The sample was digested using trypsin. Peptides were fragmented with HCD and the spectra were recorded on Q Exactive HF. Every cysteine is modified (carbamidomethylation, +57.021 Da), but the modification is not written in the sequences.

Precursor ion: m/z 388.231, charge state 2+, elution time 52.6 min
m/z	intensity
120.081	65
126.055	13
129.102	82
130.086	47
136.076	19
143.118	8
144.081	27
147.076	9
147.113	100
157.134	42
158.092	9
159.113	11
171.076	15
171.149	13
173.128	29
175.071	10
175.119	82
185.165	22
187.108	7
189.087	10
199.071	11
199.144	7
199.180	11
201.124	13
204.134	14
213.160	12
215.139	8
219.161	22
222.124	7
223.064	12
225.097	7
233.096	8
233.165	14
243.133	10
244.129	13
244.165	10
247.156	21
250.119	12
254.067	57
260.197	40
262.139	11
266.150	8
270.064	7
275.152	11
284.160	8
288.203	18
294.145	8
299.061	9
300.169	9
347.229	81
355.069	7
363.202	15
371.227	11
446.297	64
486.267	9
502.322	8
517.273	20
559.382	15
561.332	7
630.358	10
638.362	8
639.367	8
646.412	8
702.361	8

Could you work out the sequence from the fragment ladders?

For the precursor at m/z 388.231 in charge state 2+, the neutral mass is 774.447 Da.

y series (read from the C-terminus; start 19.018, water plus a proton):
y1 147.113: +128.095 = K
y2 260.197: +113.084 = L/I
y3 347.229: +87.032 = S
y4 446.297: +99.068 = V
y5 559.382: +113.085 = L/I
y6 646.412: +87.030 = S
From the last y ion up to MH+: 129.04 = E

Spectrum assigned to ESIVSLK (calc. 774.449 Da). Telling L from I takes more than these masses.

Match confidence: 99%
Assigned peaks:
- y1-H2O, 129.10
- y1-NH3, 130.09
- y1, 147.11
- a2, 189.09
- b2-H2O, 199.07
- y4-NH3(2+), 215.14
- y2, 260.20
- y3, 347.23
- y4, 446.30
- y5, 559.38
- y6, 646.41